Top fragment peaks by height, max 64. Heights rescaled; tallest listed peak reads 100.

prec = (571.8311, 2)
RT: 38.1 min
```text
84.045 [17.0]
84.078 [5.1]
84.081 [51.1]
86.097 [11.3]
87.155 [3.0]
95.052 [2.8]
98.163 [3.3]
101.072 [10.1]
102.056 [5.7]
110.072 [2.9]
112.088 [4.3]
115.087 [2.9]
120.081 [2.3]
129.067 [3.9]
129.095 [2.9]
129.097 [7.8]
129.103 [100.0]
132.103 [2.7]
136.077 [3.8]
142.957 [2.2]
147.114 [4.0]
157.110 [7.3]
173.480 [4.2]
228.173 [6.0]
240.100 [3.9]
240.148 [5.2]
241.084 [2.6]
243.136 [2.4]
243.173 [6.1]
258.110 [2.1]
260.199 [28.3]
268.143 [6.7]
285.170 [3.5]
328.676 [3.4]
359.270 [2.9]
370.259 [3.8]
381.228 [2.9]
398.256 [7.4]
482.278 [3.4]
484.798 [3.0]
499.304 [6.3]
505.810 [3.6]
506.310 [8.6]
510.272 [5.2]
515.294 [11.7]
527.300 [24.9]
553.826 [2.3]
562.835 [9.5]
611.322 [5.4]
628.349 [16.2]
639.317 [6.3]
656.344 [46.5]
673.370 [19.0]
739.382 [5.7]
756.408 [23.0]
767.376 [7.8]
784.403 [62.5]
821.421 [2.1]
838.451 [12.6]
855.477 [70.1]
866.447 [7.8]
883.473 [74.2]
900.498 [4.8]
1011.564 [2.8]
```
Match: RQLEEQVKL (prob. 99%)
Elemental formula: C49H87N15O16
Precursor error: +1.9 ppm
From protein: KN motif and ankyrin repeat domain-containing protein 2 (KANK2, Q63ZY3)
Position in protein: 200-208
Residues the ladder does not order: R1-Q2
Annotation: 84.045 [imm E-H2O], 84.081 [imm K-NH3], 86.097 [imm L/I], 101.072 [imm Q], 102.056 [imm E], 112.088 [imm R-NH3], 132.103 [y1], 228.173 [internal VK], 240.100 [internal EQ-H2O], 243.136 [internal LE], 243.173 [y2-NH3], 258.110 [internal EQ], 260.199 [y2], 268.143 [b2-NH3], 285.170 [b2], 328.676 [b5++], 359.270 [y3], 370.259 [a3], 381.228 [b3-NH3], 398.256 [b3], 499.304 [a4], 510.272 [b4-NH3], 527.300 [b4], 562.835 [precursor-H2O++], 628.349 [a5], 639.317 [b5-NH3], 656.344 [b5], 756.408 [a6], 767.376 [b6-NH3], 784.403 [b6], 855.477 [a7], 866.447 [b7-NH3], 883.473 [b7], 1011.564 [b8]

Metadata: Taxonomy: Homo sapiens. Experimental condition: run type: fraction series; strain: SK-N-MC expressing HLA-A*02:01; material: cells; health: Ewing sarcoma; treatment: interferon gamma; dose: 100 IU/mL; time: 24 h; extract: HLA class I peptides (bb7.2 immunoprecipitation); fraction: 6. Sample preparation did not include digestion with a protease. The peptide ions were fragmented by HCD; the mass spectrometer was Orbitrap Fusion.